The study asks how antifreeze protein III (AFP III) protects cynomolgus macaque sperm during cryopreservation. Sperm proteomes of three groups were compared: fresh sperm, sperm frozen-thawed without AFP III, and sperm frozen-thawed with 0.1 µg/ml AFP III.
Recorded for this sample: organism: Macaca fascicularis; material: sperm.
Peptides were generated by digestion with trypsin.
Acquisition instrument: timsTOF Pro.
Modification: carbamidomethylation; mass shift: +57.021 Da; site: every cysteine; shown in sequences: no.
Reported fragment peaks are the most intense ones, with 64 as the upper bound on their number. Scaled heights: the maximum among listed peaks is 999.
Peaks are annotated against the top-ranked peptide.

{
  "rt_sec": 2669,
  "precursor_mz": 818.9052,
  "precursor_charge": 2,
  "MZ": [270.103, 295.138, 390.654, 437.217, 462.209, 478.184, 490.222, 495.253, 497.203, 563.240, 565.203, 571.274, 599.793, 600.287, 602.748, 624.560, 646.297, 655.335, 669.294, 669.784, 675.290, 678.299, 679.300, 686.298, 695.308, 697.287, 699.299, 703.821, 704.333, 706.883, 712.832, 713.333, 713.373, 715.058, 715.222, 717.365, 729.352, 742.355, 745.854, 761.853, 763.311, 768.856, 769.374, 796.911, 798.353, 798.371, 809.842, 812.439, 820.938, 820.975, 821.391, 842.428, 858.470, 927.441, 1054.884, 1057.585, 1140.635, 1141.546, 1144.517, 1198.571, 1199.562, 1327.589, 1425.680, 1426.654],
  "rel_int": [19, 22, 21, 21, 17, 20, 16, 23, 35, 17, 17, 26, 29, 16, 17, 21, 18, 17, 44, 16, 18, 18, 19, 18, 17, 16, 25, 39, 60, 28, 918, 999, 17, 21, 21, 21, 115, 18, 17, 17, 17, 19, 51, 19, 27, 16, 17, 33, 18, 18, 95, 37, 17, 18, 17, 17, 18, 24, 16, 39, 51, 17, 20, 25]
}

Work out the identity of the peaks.
495.253  y4
729.352  y6 +SF
842.428  y7 +I
1141.546  y10 +PDS
571.274  y10 2+
1198.571  y11 +G
599.793  y11 2+
1327.589  y12 +E
712.832  y13 2+ +P
769.374  y14 2+ +L
703.821  y13-H2O 2+
713.333  y13 2+ isotope

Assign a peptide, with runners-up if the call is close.
VLPEGPDSISFYNAK (prob. 99%)

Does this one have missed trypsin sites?
None present.

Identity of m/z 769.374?
What appears at m/z 769.374 is y14 2+, namely the last 14 residues (LPEGPDSISFYNAK), charge 2+.

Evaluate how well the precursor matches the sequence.
The m/z calculates to 818.9145, so the error is -11.4 ppm.